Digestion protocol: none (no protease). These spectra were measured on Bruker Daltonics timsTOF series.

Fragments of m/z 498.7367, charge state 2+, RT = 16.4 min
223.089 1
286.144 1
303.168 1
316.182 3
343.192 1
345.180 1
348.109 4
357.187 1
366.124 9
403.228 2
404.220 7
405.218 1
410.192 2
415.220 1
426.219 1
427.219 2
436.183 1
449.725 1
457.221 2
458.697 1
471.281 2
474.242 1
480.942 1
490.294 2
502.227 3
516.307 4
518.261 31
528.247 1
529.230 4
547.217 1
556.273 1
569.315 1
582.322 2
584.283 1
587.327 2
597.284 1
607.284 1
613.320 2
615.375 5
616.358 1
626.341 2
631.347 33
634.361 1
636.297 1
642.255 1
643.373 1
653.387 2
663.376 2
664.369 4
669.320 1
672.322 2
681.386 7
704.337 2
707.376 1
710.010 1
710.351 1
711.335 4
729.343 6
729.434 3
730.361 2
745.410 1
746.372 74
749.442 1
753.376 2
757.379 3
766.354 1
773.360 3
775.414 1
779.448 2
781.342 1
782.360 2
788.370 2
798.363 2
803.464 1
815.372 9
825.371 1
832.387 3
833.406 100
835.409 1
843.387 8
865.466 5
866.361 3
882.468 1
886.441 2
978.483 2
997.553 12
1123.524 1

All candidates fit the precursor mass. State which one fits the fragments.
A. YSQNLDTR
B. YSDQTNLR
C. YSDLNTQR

Which one? C, YSDLNTQR. Ion matches (b and y): 2 for A, 5 for B and 8 for C.

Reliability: high, 99%
Marked peaks:
303.17,y2
404.22,y3
518.26,y4
631.35,y5
316.18,y5^2+
746.37,y6
833.41,y7
366.12,b3
286.14,y2-17
729.34,y6-17
348.11,b3-18
405.22,y3 M+1